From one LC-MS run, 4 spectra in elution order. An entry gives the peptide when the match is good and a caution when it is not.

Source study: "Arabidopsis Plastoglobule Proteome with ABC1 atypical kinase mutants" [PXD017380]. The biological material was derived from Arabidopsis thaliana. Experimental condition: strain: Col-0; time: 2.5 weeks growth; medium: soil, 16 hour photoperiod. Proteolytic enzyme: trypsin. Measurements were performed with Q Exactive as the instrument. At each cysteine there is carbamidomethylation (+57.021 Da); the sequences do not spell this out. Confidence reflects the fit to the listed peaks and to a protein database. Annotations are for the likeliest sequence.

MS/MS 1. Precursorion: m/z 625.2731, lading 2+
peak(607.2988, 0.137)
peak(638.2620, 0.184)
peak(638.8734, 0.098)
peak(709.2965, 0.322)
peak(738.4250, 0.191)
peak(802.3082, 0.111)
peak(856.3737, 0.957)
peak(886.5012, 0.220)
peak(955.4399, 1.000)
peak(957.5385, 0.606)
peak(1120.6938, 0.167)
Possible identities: unknown

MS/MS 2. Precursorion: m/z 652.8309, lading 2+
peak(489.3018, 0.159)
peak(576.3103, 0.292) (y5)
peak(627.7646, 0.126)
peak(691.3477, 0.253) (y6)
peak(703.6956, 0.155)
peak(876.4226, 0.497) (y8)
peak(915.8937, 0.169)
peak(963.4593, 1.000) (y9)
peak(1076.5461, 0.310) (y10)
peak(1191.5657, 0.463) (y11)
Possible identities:
- IDISGQN[Deamidated]SWVGK - 0.95
Formula: C57H89N15O20
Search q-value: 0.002
From protein: Triosephosphate isomerase, chloroplastic (TIM, Q9SKP6)
Taxon: Arabidopsis thaliana

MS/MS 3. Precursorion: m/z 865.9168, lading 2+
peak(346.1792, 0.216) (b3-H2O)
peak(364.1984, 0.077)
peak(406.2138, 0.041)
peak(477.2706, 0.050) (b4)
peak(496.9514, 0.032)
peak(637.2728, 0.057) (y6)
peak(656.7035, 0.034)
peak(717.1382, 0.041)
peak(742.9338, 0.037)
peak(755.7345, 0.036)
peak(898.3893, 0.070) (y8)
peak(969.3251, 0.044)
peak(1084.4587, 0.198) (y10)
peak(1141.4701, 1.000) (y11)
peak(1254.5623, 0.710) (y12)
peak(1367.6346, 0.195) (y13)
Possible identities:
- YSIIIGGENFGCGSSR[Methyl] - 0.35
- another sequence or form - 0.65

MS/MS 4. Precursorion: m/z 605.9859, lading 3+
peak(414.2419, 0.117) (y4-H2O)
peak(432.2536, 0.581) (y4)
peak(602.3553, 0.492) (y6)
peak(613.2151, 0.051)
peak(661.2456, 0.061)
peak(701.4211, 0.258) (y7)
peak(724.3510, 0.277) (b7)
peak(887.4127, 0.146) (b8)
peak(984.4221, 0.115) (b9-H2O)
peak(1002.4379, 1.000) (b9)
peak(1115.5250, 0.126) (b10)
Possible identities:
- LLSSGELYDIVGIPTSK, carrying an aluminium ion in place of three protons (+23.958 Da) at an undetermined site - 0.40
- another sequence or form - 0.60